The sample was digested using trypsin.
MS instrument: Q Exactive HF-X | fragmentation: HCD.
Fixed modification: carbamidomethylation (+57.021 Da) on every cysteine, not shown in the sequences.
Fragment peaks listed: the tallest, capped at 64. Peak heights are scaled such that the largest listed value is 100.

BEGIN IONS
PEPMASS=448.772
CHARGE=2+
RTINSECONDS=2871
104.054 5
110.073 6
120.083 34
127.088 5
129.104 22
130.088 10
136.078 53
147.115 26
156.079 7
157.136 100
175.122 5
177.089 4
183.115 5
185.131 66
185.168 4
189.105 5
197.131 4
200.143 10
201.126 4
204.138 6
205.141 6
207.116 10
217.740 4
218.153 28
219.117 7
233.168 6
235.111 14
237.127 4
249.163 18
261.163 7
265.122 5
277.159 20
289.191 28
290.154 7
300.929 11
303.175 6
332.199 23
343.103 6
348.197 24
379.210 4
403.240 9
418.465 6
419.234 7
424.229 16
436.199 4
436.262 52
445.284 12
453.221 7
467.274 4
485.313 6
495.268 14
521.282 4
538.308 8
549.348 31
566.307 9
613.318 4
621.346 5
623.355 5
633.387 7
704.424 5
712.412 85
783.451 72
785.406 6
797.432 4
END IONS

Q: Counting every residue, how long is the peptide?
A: 8 residues in total.

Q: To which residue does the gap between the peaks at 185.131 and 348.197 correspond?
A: Spacing 163.066 -> tyrosine (Y), residue mass 163.063.

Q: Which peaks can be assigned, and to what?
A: y1 at 147.115; y2 at 218.153; y3 at 289.191; y4 at 436.262; y5 at 549.348; y6 at 712.412; y7 at 783.451; b2 at 185.131; b3 at 348.197; y1-18 at 129.104; y1-17 at 130.088; y2-18 at 200.143; y2-17 at 201.126; y4-17 at 419.234; a2 at 157.136; int AY-28 at 207.116; int FA at 219.117; int LF-28 at 233.168; int AY at 235.111; int YL-28 at 249.163; int LF at 261.163; int YL at 277.159; int FAA at 290.154; int LFA at 332.199; int LFAA at 403.240; int YLF at 424.229; int AYLF at 495.268; imm. F at 120.083; imm. Y at 136.078

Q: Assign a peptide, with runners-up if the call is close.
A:
- IAYLFAAK - 99%

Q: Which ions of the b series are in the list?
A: b2 and b3.

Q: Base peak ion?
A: Peak m/z 157.136 -> a2: the first 2 residues (IA), charge 1+, minus CO.

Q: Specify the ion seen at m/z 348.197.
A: For m/z 348.197, the assignment is b3: the first 3 residues (IAY), charge 1+.